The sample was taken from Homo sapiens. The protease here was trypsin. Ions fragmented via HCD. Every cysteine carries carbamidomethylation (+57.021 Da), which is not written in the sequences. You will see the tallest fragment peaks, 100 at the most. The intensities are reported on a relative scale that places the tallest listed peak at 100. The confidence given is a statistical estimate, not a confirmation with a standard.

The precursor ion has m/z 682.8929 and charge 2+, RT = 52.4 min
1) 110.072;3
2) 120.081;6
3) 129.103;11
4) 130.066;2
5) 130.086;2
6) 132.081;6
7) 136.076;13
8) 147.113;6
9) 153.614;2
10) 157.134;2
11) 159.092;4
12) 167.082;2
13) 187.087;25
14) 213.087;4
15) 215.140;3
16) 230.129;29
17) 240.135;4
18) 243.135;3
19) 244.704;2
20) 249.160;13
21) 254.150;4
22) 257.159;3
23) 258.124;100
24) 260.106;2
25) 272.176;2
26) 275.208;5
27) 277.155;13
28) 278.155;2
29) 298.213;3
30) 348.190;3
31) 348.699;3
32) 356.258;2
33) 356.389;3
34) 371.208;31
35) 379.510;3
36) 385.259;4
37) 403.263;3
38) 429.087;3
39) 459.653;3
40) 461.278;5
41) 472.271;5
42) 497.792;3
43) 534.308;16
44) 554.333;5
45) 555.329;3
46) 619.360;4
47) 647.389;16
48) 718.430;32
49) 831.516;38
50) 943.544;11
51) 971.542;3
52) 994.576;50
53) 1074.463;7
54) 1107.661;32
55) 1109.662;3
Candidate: AWLYLALMQKK
Confidence: 99%
PTMs: none; Theoretical neutral mass: 1363.7686 Da; Precursor error: +1.9 ppm; Matched intensity: 78%; Species: Homo sapiens; Measured neutral mass: 1363.771 Da; Order not shown by the fragments: A1-W2
Interpreted peaks: {"258.124": "b2", "994.576": "y8", "831.516": "y7", "718.430": "y6", "1107.661": "y9", "371.208": "b3", "230.129": "a2", "647.389": "y5", "534.308": "y4", "136.076": "imm Y", "277.155": "int. LY", "249.160": "int. LY-28", "129.103": "y1-18", "147.113": "y1", "461.278": "int. LYLA", "275.208": "y2", "554.333": "y9^2+", "159.092": "imm W", "385.259": "y3-18", "348.190": "int. YLA", "298.213": "int. LAL", "497.792": "y8^2+", "403.263": "y3", "257.159": "int. QK", "260.106": "int. MQ", "130.086": "y1-17"}